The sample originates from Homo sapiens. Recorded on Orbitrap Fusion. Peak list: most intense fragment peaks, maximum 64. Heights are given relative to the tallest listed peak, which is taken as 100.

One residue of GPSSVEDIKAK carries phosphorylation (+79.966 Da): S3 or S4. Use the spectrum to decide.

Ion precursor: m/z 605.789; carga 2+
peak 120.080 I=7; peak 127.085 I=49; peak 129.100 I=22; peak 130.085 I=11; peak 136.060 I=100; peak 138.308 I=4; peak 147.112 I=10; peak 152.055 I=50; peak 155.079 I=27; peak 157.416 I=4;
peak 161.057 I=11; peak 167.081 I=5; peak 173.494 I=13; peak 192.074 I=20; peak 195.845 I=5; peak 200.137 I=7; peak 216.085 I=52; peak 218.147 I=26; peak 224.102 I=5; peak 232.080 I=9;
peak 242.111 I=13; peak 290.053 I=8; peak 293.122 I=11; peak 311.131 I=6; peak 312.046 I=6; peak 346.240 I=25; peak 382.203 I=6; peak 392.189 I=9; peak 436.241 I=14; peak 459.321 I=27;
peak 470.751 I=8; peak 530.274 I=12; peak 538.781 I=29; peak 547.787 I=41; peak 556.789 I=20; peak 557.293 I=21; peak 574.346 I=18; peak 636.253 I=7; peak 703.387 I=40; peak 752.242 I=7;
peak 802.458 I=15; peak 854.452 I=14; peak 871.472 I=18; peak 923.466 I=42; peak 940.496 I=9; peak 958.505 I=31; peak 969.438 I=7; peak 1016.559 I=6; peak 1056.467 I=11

The assignment to S4 agrees with b3 at 242.111 and y8 at 969.438, while the assignment to S3 does not. Position of the modification: S4. Written out: GPSS(+79.97)VEDIKAK.

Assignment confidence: 0.98
Peak assignments:
127.085	a2
703.387	y6
958.505	y9-H3PO4
155.079	b2
459.321	y4
218.147	y2
346.240	y3
129.100	y1-H2O
557.293	precursor-H3PO4^2+i
556.789	precursor-H3PO4^2
574.346	y5
871.472	y8-H3PO4
802.458	y7
436.241	y8-H3PO4^2
242.111	b3
1056.467	y9
130.085	y1-NH3
147.112	y1
200.137	y2-H2O
752.242	b7
969.438	y8
311.131	b4-H3PO4
224.102	b3-H2O